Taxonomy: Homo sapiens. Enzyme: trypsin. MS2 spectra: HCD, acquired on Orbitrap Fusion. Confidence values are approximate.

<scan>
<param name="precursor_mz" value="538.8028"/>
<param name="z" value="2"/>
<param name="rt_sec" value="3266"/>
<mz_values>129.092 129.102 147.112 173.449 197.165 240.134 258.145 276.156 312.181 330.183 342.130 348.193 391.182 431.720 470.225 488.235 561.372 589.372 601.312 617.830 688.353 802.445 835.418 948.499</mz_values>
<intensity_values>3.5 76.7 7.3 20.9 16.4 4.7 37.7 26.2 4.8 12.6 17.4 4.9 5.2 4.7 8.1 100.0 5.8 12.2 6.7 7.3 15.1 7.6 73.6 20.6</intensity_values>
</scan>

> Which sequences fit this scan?
KIFSIPDEK
Certainty: firm

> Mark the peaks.
y1-H2O (129.10), y1 (147.11), y2-H2O (258.15), y2 (276.16), int(IFS-H2O) (330.18), int(PDE) (342.13), int(IFS) (348.19), y3 (391.18), y4-H2O (470.23), y4 (488.24), a5 (561.37), b5 (589.37), y5 (601.31), y6 (688.35), y7 (835.42), y8 (948.50)

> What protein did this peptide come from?
Ubiquitin carboxyl-terminal hydrolase 15 (USP15, Q9Y4E8), residues 167 to 175.

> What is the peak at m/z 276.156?
At m/z 276.156 the ion is y2, which denotes the last 2 residues (EK), charge 1+.

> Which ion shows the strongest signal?
m/z 488.235 is identified as y4, representing the last 4 residues (PDEK), charge 1+.